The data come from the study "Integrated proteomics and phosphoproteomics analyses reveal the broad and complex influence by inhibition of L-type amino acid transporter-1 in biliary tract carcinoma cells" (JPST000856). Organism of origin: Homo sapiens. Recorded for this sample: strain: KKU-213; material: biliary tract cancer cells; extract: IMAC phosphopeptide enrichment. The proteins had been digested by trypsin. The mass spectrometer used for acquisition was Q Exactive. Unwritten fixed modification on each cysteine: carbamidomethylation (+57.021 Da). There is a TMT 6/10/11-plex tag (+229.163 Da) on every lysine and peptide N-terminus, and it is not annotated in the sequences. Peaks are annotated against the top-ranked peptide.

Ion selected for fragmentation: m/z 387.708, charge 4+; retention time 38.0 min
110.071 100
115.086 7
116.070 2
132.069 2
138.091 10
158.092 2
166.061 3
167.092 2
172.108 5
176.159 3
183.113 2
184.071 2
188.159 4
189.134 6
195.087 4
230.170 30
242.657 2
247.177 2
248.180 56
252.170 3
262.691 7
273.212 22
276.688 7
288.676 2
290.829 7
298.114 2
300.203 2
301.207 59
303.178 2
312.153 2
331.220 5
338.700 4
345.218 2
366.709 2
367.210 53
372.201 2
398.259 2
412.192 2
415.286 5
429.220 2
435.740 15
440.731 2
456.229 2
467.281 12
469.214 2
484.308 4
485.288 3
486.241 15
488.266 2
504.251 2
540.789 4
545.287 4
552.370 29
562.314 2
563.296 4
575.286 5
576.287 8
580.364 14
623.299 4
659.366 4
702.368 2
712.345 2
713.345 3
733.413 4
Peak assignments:
- y4+, 733.41
- y4++, 367.21
- y5++ +H, 435.74
- y5+++, 290.83
- b1+ +A, 301.21
- b2+ +P, 398.26
- b4-H3PO4+, 580.36
- a1+, 273.21
- H immonium, 110.07
- cleaved tag, 230.17
Proposed sequence: APT(ph)VHEMPK
How sure: moderate
Neutral mass: 1546.803 Da